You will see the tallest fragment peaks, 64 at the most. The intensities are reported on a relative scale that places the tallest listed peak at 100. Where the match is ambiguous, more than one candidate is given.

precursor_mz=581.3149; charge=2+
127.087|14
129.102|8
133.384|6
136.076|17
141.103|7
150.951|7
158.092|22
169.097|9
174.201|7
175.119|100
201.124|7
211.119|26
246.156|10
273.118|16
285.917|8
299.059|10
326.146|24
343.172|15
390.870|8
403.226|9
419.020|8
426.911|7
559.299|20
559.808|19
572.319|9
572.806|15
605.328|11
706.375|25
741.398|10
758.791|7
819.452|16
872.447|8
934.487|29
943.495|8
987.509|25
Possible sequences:
* ARDITTTLDR, probability 99%
PTMs: none; Formula: C47H84N16O18; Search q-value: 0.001; Order not fixed by the main ion series: A1-R2, L8-D9
Fragment matches:
  158.092 y1-NH3
  175.119 y1
  211.119 b2-NH3
  273.118 y2-NH3
  326.146 b3-NH3
  343.172 b3
  403.226 y3
  572.319 precursor-H2O++
  572.806 precursor-NH3++
  605.328 y5
  706.375 y6
  741.398 b7-H2O
  819.452 y7
  934.487 y8
  987.509 b9

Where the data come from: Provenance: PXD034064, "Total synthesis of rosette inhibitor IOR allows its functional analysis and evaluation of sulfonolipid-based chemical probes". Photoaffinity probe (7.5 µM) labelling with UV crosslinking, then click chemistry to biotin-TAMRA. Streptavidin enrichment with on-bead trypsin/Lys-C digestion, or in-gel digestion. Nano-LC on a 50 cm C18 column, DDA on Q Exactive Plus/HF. Digestion was done with trypsin.